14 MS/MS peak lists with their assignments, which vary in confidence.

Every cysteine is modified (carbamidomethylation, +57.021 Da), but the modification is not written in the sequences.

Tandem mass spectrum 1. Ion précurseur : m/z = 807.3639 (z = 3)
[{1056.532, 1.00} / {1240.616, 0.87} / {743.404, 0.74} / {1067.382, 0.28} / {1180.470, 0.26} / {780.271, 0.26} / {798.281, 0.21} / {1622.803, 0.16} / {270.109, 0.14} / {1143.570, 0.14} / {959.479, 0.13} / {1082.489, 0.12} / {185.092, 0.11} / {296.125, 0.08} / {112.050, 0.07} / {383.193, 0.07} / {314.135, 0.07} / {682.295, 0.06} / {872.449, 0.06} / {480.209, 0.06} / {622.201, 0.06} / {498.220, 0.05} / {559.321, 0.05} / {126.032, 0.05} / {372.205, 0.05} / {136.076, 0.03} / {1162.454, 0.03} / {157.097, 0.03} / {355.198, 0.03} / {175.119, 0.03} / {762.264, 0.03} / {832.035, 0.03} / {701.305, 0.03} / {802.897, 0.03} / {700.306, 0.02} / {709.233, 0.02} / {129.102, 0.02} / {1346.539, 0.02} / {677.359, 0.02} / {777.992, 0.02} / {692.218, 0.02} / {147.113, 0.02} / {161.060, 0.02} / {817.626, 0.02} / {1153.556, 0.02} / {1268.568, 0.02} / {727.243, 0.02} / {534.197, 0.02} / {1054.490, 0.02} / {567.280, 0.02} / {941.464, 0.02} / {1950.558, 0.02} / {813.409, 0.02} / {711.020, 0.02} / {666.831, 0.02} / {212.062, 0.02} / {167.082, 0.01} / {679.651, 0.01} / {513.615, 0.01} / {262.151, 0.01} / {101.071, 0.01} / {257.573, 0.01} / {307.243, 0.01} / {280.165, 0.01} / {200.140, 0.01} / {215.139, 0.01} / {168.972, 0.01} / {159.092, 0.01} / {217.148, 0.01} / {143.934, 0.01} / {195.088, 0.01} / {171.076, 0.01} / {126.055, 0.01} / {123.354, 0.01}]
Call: SHS[Phospho]FTSAPGDLPSPSEPSPSISR, about even or S[Phospho]HSFTSAPGDLPSPSEPSPSISR, less likely
The peaks do not settle the modification site.
Fragment assignments under the best match:
157.097  internal PS-CO
167.082  internal PS-H2O
175.119  y1
185.092  internal PS
262.151  y2
270.109  internal PGD
280.165  y5(2+)
296.125  internal PSE-H2O
314.135  internal PSE
372.205  y7(2+)
383.193  internal PGDL
498.220  internal PSPSE
534.197  b10(2+)
559.321  y5
567.280  internal PGDLPS
622.201  b5-H2O
677.359  y13(2+)
700.306  b7-H3PO4
709.233  b6-H2O
727.243  b6
743.404  y7
780.271  b7-H2O
798.281  b7
802.897  y16-H2O(2+)
872.449  y8
941.464  y19(2+)
959.479  y9
1056.532  y10
1067.382  b10
1082.489  b11-H3PO4
1143.570  y11
1162.454  b11-H2O
1180.470  b11
1240.616  y12
1346.539  b13-H2O
1622.803  y16

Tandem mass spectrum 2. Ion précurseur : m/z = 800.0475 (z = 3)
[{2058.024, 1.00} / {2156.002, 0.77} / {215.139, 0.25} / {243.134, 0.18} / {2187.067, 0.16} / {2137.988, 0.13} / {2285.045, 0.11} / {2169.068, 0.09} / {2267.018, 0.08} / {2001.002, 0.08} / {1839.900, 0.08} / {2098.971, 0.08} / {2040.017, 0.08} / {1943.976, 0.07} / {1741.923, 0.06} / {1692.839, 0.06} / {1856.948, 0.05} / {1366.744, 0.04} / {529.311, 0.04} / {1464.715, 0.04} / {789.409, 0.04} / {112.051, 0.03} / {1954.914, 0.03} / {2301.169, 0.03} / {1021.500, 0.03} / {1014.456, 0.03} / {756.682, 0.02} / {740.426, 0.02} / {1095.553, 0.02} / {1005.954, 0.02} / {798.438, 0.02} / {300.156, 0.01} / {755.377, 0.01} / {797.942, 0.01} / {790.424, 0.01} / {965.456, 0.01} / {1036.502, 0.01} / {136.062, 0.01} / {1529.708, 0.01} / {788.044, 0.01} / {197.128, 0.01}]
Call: LEGGSDFDLSILDRSPS[Phospho]PERK, about even or LEGGSDFDLSILDRS[Phospho]PSPERK, about even
The peaks do not settle the modification site.
Fragment assignments under the best match:
215.139  a2
243.134  b2
300.156  b3
529.311  y4
740.426  y13-H3PO4(2+)
789.409  y13(2+)
797.942  y14-H3PO4(2+)
798.438  y14-H3PO4(2+) isotope
1021.500  y17(2+)
1036.502  y8
1366.744  y12-H3PO4
1464.715  y12
1692.839  y14
1741.923  y15-H3PO4
1839.900  y15
1856.948  y16-H3PO4
1943.976  y17-H3PO4
1954.914  y16
2001.002  y18-H3PO4
2058.024  y19-H3PO4
2098.971  y18
2137.988  y19-H2O
2156.002  y19
2187.067  y20-H3PO4
2267.018  y20-H2O
2285.045  y20

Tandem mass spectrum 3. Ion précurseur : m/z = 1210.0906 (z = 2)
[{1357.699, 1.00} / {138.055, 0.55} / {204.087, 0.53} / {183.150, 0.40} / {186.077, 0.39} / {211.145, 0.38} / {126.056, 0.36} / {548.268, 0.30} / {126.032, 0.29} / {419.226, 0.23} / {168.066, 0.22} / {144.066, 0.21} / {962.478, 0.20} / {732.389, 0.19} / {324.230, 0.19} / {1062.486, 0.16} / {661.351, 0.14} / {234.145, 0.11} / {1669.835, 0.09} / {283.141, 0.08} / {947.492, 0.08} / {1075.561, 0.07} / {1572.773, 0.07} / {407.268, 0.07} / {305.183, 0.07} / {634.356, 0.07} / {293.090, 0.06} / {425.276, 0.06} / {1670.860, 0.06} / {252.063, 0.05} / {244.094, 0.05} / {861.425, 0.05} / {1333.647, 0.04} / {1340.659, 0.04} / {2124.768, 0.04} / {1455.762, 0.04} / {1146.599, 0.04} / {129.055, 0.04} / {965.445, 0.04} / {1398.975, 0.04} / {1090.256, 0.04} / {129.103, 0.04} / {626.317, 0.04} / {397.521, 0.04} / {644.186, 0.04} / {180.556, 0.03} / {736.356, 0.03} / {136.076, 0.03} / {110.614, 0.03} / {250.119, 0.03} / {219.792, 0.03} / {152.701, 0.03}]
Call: PILTGTS[Phospho]PTNPNALTEALENASK, more likely than not or PILTGT[Phospho]SPTNPNALTEALENASK, less likely
The peaks do not settle the modification site.
Fragment assignments under the best match:
129.103  y1-H2O
183.150  a2
211.145  b2
234.145  y2
244.094  internal EN
283.141  internal PNA
305.183  y3
324.230  b3
407.268  b4-H2O
419.226  y4
425.276  b4
548.268  y5
626.317  internal PNALTE
661.351  y6
732.389  y7
861.425  y8
962.478  y9
1062.486  b10
1075.561  y10
1146.599  y11
1340.659  y13-NH3
1357.699  y13
1572.773  y15
1669.835  y16

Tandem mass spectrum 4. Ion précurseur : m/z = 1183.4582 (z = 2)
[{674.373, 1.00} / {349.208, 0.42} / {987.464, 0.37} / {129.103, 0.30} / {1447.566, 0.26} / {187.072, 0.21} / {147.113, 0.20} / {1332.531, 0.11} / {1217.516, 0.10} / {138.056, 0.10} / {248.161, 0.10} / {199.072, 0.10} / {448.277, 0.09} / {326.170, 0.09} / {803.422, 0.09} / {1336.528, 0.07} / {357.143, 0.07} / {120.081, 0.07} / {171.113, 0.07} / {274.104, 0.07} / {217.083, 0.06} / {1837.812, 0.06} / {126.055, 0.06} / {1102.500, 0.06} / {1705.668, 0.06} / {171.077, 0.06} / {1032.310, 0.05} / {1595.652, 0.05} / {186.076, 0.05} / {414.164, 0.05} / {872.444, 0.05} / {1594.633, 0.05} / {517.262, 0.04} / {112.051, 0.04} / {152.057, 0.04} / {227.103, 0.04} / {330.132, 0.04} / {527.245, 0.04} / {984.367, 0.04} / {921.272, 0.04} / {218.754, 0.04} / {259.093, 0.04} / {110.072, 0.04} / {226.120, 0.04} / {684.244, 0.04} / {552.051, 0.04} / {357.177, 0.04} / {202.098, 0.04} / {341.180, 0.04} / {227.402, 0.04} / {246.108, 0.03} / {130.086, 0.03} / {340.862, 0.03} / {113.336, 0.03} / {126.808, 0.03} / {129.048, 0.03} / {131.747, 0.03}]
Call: GESTGLEFDDDDDS[Phospho]EPEVTTK, almost certain
Fragment assignments:
120.081  Imm-F
129.103  y1-H2O
130.086  y1-NH3
147.113  y1
171.113  internal GL
187.072  b2
199.072  internal ES-H2O
217.083  internal ES
227.103  internal EP
246.108  a3
248.161  y2
274.104  b3
326.170  internal PEV
349.208  y3
357.143  b4-H2O
414.164  b5-H2O
448.277  y4
527.245  b6-H2O
674.373  y6
803.422  y7
872.444  y8-H3PO4
987.464  y9-H3PO4
1102.500  y10-H3PO4
1217.516  y11-H3PO4
1447.566  y13-H3PO4
1594.633  y14-H3PO4

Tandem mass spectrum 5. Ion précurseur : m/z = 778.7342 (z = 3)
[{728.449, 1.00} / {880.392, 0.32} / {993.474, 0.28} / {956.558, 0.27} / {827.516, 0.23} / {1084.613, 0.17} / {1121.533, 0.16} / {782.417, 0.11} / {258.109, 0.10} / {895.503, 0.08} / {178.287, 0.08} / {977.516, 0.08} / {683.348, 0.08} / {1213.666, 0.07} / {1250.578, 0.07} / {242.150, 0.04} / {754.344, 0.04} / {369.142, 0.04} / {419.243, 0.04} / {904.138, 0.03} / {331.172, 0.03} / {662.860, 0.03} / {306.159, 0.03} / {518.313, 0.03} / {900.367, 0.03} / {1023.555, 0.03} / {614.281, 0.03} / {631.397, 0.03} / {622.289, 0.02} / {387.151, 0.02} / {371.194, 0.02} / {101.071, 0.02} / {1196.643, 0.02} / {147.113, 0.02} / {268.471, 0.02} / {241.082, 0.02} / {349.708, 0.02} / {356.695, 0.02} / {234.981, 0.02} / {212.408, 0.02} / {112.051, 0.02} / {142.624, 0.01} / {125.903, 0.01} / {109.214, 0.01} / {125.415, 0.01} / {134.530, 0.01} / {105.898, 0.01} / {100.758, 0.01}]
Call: SSRPS[Phospho]SVVIQEQEVPLVIMR, about even or SSRPSS[Phospho]VVIQEQEVPLVIMR, about even
The peaks do not settle the modification site.
Fragment assignments under the best match:
101.071  Imm-Q
242.150  internal IQ
258.109  internal QE
306.159  y2
331.172  b3
369.142  internal EQE-H2O
371.194  internal IQE
387.151  internal EQE
419.243  y3
518.313  y4
631.397  y5
683.348  b7-H3PO4
728.449  y6
754.344  b13(2+)
782.417  b8-H3PO4
827.516  y7
880.392  b8
895.503  b9-H3PO4
956.558  y8
993.474  b9
1023.555  b10-H3PO4
1084.613  y9
1121.533  b10
1196.643  y10-NH3
1213.666  y10
1250.578  b11

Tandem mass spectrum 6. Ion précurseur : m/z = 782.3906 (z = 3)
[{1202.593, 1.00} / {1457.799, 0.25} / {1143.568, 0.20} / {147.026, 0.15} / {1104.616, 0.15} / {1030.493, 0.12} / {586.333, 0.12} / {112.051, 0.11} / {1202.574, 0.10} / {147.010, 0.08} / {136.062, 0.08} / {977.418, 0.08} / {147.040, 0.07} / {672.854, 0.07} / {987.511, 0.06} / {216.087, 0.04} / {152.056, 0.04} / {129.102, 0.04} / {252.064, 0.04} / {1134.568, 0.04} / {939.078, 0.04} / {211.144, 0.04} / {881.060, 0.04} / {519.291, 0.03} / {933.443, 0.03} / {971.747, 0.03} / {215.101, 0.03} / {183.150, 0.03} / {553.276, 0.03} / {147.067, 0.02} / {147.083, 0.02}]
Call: MDVSKPTGDVIPPGALT[Phospho]PNLSR, about even
Fragment assignments:
183.150  internal IP-CO
211.144  internal IP
215.101  internal DV
553.276  y10(2+)
586.333  y5
1030.493  b10
1104.616  y11-H3PO4
1143.568  b11
1202.593  y11

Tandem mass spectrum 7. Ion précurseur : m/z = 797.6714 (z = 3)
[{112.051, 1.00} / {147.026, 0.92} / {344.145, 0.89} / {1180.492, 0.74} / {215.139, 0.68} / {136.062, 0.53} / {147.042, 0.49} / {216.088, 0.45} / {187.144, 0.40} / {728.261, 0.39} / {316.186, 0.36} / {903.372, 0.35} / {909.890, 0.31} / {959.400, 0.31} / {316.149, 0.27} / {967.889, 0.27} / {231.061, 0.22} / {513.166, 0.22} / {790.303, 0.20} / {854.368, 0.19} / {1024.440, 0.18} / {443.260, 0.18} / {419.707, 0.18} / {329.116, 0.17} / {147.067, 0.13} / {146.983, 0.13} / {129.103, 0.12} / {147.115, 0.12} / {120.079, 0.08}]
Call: DDLLENLSEGDKS[Phospho]PTSS[Phospho]PAQK, about even or DDLLENLSEGDKS[Phospho]PTS[Phospho]SPAQK, less likely or DDLLENLSEGDKSPTS[Phospho]S[Phospho]PAQK, less likely or DDLLENLS[Phospho]EGDKSPTSS[Phospho]PAQK, less likely
The peaks do not settle the modification site.
Fragment assignments under the best match:
129.103  y1-H2O
147.115  y1
231.061  b2
316.149  a3
344.145  b3
443.260  y4
854.368  y16-H3PO4(2+)
903.372  y16(2+)
967.889  y17(2+)
1024.440  y18(2+)

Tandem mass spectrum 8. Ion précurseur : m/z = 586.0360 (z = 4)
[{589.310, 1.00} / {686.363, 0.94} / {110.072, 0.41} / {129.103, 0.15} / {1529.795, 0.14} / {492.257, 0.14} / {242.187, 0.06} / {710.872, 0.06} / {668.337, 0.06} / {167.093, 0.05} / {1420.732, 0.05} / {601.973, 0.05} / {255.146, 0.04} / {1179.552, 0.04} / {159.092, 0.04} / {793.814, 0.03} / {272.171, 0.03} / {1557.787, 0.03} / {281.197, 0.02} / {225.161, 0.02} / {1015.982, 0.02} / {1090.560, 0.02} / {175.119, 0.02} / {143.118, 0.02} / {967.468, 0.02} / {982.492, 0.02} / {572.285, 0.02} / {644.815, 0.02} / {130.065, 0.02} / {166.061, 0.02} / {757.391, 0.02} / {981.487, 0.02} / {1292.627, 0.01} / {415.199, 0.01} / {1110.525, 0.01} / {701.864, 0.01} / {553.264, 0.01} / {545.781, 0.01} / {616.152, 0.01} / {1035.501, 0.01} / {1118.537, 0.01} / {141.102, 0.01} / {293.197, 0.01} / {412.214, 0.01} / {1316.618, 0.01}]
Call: KLS[Phospho]EPSRPNVWSGHPPGYPR, more likely than not or KLSEPS[Phospho]RPNVWSGHPPGYPR, less likely
The peaks do not settle the modification site.
Fragment assignments under the best match:
110.072  Imm-H
159.092  Imm-W
175.119  y1
225.161  b2-NH3
242.187  b2
255.146  y2-NH3
272.171  y2
412.214  y7(2+)
415.199  internal PPGY
492.257  y4
572.285  y5-NH3
589.310  y5
601.973  y16(3+)
686.363  y6
710.872  b13-H3PO4(2+)
967.468  y9
1420.732  b13-H3PO4
1557.787  b14-H3PO4

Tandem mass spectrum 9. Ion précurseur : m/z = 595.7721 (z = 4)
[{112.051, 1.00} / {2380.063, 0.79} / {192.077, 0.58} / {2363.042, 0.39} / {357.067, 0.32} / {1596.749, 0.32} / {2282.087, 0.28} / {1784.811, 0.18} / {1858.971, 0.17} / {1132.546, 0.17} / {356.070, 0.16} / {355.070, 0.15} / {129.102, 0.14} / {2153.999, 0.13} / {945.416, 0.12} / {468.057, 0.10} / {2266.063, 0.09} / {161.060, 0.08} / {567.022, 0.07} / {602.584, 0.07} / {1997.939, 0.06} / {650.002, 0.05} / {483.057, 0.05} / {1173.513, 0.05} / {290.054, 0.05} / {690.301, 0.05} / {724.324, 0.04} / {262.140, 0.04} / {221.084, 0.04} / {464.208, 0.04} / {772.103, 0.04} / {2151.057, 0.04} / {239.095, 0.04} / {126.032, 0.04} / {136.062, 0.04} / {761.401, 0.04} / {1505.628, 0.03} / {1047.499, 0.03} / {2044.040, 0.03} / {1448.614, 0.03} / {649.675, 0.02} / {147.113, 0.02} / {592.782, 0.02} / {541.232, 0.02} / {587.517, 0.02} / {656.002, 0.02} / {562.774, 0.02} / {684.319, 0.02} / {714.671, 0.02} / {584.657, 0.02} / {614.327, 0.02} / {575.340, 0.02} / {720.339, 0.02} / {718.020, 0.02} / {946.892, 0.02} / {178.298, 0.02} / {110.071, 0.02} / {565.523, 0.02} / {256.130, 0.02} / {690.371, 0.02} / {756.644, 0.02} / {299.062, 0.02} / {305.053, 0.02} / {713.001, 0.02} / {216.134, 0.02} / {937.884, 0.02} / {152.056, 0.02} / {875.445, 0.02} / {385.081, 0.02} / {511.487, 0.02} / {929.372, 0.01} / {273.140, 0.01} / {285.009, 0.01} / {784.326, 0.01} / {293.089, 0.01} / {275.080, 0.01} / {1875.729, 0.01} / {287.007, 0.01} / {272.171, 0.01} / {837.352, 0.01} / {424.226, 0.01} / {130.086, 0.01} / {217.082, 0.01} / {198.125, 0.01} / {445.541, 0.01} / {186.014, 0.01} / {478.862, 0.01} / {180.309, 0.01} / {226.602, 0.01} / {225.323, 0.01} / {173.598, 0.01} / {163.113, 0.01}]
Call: KSS[Phospho]TGDKPESVHDGNADSLLDK, more likely than not or KSST[Phospho]GDKPESVHDGNADSLLDK, less likely or KS[Phospho]STGDKPESVHDGNADSLLDK, less likely
The peaks do not settle the modification site.
Fragment assignments under the best match:
110.071  Imm-H
129.102  y1-H2O
130.086  y1-NH3
147.113  y1
198.125  b2-H2O
216.134  b2
262.140  y2
575.340  y5
592.782  y11(2+)
602.584  b17(3+)
690.371  y6
761.401  y7
784.326  b7
837.352  b16-NH3(2+)
875.445  y8
937.884  b18-H2O(2+)
946.892  b18(2+)
1047.499  y10
1448.614  b13
1505.628  b14
1596.749  y15
1875.729  b18-NH3
1997.939  y19
2153.999  y21-H3PO4
2380.063  p

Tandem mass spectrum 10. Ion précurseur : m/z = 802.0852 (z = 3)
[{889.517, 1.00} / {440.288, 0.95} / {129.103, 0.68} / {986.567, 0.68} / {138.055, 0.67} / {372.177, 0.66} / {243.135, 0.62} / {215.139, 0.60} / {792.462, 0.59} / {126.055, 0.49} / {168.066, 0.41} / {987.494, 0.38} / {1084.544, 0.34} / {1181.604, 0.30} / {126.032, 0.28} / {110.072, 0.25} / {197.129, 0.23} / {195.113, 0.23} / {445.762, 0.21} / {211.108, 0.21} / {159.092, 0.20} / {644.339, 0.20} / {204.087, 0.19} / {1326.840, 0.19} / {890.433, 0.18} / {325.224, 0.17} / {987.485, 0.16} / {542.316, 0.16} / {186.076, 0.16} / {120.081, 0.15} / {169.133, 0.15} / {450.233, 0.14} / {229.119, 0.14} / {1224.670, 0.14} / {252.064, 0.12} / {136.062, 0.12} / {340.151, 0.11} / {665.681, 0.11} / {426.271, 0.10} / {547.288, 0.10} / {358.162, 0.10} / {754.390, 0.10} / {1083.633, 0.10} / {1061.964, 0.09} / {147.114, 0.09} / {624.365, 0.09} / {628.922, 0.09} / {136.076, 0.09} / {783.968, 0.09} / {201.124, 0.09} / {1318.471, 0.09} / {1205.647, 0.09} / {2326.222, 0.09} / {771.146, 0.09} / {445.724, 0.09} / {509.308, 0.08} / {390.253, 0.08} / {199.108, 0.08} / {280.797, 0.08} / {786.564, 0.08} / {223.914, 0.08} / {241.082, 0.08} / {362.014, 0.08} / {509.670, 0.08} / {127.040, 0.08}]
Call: LEEVEPVKTPTPPPPSVS[Phospho]PPVK, highly likely
Fragment assignments:
129.103  y1-H2O
147.114  y1
169.133  internal PV-CO
195.113  internal PP
197.129  internal PV
199.108  internal TP
201.124  internal EV-CO
211.108  internal EV-H2O
215.139  a2
229.119  internal EV
243.135  b2
325.224  y3-H2O
340.151  internal EEV-H2O
358.162  internal EEV
372.177  b3
426.271  internal PVKT
440.288  y4
445.724  y8(2+)
509.308  y5-H3PO4
542.316  y11-H3PO4(2+)
792.462  y8-H3PO4
889.517  y9-H3PO4
890.433  y8
986.567  y10-H3PO4
987.494  y9
1083.633  y11-H3PO4
1084.544  y10
1181.604  y11
1205.647  b11-H2O

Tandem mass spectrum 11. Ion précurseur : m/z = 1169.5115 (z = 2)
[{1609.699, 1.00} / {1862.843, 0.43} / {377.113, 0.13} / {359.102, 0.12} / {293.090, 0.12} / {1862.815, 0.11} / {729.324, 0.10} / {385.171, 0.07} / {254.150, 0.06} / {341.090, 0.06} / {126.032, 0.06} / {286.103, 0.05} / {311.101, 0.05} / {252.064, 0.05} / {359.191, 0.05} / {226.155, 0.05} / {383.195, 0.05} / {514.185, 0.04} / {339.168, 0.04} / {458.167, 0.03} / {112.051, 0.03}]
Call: ESCVPGVPSGYDNLCALCPDK, about even
Fragment assignments:
254.150  internal VPG
359.102  b3-H2O
359.191  y3
377.113  b3
458.167  b4-H2O
729.324  b7
1609.699  y14
1862.843  y17

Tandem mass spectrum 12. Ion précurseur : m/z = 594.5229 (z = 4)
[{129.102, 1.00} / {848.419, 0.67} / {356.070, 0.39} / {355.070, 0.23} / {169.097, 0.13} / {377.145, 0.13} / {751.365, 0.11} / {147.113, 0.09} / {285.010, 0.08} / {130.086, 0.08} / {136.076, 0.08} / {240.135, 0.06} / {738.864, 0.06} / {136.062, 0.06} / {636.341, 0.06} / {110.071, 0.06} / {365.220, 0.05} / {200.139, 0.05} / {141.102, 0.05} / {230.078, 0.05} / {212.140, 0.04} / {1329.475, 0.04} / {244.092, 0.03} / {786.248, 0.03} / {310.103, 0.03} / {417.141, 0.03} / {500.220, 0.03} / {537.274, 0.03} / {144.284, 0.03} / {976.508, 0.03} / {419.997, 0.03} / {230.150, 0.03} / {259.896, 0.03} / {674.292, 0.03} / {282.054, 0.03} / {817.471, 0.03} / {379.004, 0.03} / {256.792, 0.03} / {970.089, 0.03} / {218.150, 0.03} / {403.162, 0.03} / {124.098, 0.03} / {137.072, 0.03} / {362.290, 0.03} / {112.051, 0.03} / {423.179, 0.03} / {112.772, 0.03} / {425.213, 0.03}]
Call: KTS[Phospho]MDEKPAMEAKPDVTMGTK, more likely than not or KT[Phospho]SMDEKPAMEAKPDVTMGTK, less likely
The peaks do not settle the modification site.
Fragment assignments under the best match:
129.102  y1-H2O
130.086  y1-NH3
147.113  y1
212.140  b2-H2O
230.150  b2
403.162  internal AMEA
500.220  internal PAMEA
537.274  y5
636.341  y6
751.365  y7
848.419  y8
976.508  y9

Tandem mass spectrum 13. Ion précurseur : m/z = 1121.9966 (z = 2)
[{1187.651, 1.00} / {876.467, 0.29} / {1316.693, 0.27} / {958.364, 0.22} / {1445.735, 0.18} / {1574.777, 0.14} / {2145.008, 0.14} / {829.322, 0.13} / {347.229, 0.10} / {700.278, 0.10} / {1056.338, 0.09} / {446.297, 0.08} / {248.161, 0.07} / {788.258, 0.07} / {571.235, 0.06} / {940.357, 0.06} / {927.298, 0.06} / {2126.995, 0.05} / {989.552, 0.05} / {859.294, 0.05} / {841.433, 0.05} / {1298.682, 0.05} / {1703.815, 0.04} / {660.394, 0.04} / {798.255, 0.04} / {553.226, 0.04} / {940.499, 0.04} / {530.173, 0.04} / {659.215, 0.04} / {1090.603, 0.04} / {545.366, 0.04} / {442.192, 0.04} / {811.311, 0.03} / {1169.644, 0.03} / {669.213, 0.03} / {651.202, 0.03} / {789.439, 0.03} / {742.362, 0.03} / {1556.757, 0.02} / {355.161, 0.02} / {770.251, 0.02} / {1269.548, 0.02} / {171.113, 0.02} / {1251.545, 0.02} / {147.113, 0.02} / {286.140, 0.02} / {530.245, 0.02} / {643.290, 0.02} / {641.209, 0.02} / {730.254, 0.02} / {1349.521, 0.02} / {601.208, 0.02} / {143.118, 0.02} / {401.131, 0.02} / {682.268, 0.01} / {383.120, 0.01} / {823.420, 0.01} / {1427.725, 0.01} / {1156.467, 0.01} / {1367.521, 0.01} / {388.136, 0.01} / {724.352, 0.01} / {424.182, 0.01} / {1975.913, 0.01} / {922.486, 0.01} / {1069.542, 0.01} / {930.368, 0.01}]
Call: AVDS[Phospho]SEEEEPTISEDVVVTK, highly likely or AVDSS[Phospho]EEEEPTISEDVVVTK, less likely
The peaks do not settle the modification site.
Fragment assignments under the best match:
143.118  a2
147.113  y1
171.113  b2
248.161  y2
286.140  b3
347.229  y3
355.161  b4-H3PO4
388.136  internal EEE
442.192  b5-H3PO4
446.297  y4
545.366  y5
571.235  b6-H3PO4
643.290  internal PTISED
651.202  b6-H2O
660.394  y6
669.213  b6
700.278  b7-H3PO4
789.439  y7
798.255  b7
829.322  b8-H3PO4
876.467  y8
927.298  b8
958.364  b9-H3PO4
989.552  y9
1056.338  b9
1090.603  y10
1156.467  b11-H3PO4
1169.644  y11-H2O
1187.651  y11
1269.548  b12-H3PO4
1298.682  y12-H2O
1316.693  y12
1349.521  b12-H2O
1367.521  b12
1427.725  y13-H2O
1445.735  y13
1556.757  y14-H2O
1574.777  y14
1703.815  y15

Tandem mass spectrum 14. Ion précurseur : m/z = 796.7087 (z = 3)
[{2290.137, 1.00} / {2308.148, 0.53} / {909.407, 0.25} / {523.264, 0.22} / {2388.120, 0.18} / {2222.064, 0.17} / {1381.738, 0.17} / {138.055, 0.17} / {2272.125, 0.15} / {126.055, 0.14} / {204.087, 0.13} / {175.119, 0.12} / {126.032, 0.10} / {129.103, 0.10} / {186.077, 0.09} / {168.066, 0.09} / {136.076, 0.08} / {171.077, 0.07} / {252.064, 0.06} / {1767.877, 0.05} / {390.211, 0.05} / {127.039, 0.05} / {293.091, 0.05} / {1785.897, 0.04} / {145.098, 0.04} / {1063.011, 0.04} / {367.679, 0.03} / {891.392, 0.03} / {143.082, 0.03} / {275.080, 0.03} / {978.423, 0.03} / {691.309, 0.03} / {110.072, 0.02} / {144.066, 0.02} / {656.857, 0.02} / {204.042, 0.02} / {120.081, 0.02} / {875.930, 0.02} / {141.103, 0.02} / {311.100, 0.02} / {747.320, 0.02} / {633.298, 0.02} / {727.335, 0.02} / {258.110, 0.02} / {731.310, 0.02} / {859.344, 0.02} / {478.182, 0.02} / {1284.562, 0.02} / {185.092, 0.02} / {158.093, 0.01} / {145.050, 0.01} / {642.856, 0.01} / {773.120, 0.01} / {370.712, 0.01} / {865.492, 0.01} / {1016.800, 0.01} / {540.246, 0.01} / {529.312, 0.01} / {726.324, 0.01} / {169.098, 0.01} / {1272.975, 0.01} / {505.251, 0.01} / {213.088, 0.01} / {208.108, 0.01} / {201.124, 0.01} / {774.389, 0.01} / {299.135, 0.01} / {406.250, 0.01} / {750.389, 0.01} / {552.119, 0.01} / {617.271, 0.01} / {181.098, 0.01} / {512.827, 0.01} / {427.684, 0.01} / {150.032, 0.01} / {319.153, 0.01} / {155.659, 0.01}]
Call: IQRQPELYQRS[Phospho]PSSDQGYR, highly likely
Fragment assignments:
136.076  Imm-Y
158.093  y1-NH3
175.119  y1
505.251  y4-H2O
523.264  y4
656.857  b10(2+)
865.492  b7
891.392  y8-H2O
909.407  y8
978.423  y9-H3PO4
1381.738  b11-H3PO4
1767.877  b15-H3PO4
2388.120  p

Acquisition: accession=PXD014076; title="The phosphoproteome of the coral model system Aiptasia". Species of origin: Exaiptasia diaphana. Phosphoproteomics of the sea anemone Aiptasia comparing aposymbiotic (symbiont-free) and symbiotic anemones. The protease used was trypsin. Processing: isotope clusters collapsed and converted to charge 1; other peaks left as measured.